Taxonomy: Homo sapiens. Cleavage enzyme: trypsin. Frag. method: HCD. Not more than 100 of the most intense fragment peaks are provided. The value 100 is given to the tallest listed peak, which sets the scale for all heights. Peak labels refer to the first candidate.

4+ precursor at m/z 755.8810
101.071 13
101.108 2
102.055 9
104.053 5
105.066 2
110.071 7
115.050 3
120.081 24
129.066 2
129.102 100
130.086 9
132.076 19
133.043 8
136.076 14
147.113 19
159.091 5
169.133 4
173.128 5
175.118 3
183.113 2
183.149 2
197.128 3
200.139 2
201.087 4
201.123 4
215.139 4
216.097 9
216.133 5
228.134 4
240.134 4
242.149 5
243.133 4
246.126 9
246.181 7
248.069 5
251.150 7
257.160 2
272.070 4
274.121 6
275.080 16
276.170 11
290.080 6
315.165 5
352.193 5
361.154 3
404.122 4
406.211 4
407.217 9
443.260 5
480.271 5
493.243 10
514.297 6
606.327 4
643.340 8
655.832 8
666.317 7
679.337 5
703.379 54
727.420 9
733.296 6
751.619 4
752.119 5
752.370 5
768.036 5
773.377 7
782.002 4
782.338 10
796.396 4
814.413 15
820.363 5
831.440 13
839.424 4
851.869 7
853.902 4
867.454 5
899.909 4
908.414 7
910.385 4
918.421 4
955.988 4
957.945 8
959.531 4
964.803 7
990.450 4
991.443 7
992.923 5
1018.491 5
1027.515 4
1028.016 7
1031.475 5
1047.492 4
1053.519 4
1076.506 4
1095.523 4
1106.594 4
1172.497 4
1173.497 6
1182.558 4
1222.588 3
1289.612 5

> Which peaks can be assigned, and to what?
101.07 is imm. Q; 101.11 is a1+; 102.06 is imm. E; 120.08 is imm. F; 129.10 is y1-H2O+; 130.09 is y1-NH3+; 133.04 is imm. C(cam); 147.11 is y1+; 216.13 is b2+; 246.18 is y2+; 315.17 is int. SQV; 352.19 is y6++; 361.15 is int. ISC(+57.02); 406.21 is y3+; 407.22 is y7-H2O++; 443.26 is b4+; 480.27 is y8++; 493.24 is y4+; 514.30 is b5+; 606.33 is y5+; 643.34 is b6+; 679.34 is y17+++; 703.38 is y6+; 751.62 is parent-NH3++++; 773.38 is b20+++; 814.41 is y7-NH3+; 831.44 is y7+; 839.42 is y14++; 851.87 is b15++; 899.91 is b16-NH3++; 908.41 is b16++; 957.95 is b17++; 959.53 is y8+; 964.80 is y25+++; 1031.48 is b18++; 1095.52 is b19++; 1106.59 is y9+; 1289.61 is y22++

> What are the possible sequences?
- KSQVAELNDDDKDDEIVFKQPISC(+57.02)VK - 0.99

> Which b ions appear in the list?
b2, b4, b5, b6, b15, b16, b17, b18, b19 and b20.

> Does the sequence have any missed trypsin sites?
3 missed, following K1, K12 and K19.